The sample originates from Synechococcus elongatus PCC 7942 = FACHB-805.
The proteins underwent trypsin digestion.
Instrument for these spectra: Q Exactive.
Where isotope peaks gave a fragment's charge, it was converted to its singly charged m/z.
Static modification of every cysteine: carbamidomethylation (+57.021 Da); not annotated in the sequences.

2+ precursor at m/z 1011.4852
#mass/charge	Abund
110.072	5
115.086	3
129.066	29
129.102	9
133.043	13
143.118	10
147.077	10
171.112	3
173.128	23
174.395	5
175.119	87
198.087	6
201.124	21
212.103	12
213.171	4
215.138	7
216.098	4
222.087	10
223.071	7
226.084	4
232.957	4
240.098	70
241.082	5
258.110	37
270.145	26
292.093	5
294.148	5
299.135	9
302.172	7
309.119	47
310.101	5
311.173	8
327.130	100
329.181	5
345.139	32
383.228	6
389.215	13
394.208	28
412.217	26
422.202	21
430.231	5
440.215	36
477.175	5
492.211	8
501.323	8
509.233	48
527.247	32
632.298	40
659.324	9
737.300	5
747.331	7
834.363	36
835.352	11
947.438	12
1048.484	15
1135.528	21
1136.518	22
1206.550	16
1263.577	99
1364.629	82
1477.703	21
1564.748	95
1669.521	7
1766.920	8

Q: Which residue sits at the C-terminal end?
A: Arginine (R)

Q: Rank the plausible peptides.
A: EQSISITGASTLSDNEVDR
Estimated confidence: secure, 99%

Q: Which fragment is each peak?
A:
m/z 327.130: b3-H2O
m/z 1263.577: y12
m/z 1564.748: y15
m/z 175.119: y1
m/z 1364.629: y13
m/z 240.098: b2-H2O
m/z 632.298: y5
m/z 258.110: b2
m/z 440.215: b4-H2O
m/z 834.363: y7
m/z 345.139: b3
m/z 527.247: b5-H2O
m/z 129.066: int. GA
m/z 173.128: int. SI-CO
m/z 1477.703: y14
m/z 1135.528: y10
m/z 201.124: int. SI
m/z 1206.550: y11
m/z 1048.484: y9
m/z 389.215: y3
m/z 947.438: y8
m/z 311.173: int. QSI-H2O
m/z 747.331: y6
m/z 215.138: int. IT
m/z 302.172: int. SIT
m/z 198.087: int. QS-H2O
m/z 329.181: int. QSI
m/z 241.082: b2-NH3
m/z 216.098: int. QS

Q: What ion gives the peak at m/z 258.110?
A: m/z: 258.110 | Ion: b2 | Description: the first 2 residues (EQ), charge 1+

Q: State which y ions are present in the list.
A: y1, y3, y5, y6, y7, y8, y9, y10, y11, y12, y13, y14 and y15.